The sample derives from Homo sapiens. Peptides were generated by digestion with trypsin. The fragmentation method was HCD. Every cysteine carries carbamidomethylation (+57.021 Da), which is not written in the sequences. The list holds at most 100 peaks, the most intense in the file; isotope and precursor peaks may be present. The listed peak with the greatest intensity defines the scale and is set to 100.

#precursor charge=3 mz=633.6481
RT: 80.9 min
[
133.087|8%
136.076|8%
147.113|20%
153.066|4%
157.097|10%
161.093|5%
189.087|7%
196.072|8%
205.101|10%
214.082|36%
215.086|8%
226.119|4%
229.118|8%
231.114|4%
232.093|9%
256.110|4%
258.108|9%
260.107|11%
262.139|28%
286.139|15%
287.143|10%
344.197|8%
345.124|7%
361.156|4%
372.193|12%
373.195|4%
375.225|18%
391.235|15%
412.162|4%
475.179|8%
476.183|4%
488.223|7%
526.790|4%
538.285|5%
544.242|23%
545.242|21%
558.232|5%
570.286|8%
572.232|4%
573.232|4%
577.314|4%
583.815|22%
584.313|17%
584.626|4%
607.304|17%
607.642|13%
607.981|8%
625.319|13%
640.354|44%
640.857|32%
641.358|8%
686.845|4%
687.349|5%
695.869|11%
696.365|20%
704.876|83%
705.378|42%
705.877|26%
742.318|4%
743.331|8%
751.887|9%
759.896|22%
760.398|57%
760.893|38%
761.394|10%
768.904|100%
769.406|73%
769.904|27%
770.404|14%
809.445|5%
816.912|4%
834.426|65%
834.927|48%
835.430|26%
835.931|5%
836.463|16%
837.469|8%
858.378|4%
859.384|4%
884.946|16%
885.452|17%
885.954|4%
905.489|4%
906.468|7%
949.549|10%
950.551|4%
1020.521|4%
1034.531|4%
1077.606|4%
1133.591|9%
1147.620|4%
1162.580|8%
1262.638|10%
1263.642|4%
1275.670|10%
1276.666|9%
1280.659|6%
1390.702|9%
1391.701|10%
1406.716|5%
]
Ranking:
  (+43.01)-STMQELNSRLASYLDK (near certain)
Elemental formula: C79H131N23O29S | Monoisotopic mass: 1897.9204 Da | Cleavages seen: 14 of 15 | From protein: Keratin, type I cytoskeletal 9 (KRT9, P35527) | Location: 155-170 | Observed mass: 1897.922 Da
Explained peaks:
imm(Y)	136.08
y1	147.11
b2-H2O	214.08
b2-H2O 13C	215.09
internal LD	229.12
b2	232.09
internal QE	258.11
internal MQ	260.11
y2	262.14
b3-H2O	345.12
internal TMQ	361.16
y3	375.23
y9++	526.79
y4	538.29
y10++	583.82
y10++ 13C	584.31
y5-H2O	607.30
y5	625.32
y11++	640.35
y11++ 13C	640.86
y11++ 13C2	641.36
y12-H2O++	695.87
y6	696.37
y12++	704.88
y12++ 13C	705.38
y12++ 13C2	705.88
y13-H2O++	759.90
y13-NH3++	760.40
y13-NH3++ 13C	760.89
y13-NH3++ 13C2	761.39
y13++	768.90
y13++ 13C	769.41
y13++ 13C2	769.90
y13++ 13C3	770.40
y7	809.45
y14++	834.43
y14++ 13C	834.93
y14++ 13C2	835.43
y14++ 13C3	835.93
y15++	884.95
y15++ 13C	885.45
y15++ 13C2	885.95
y12-NH3	1391.70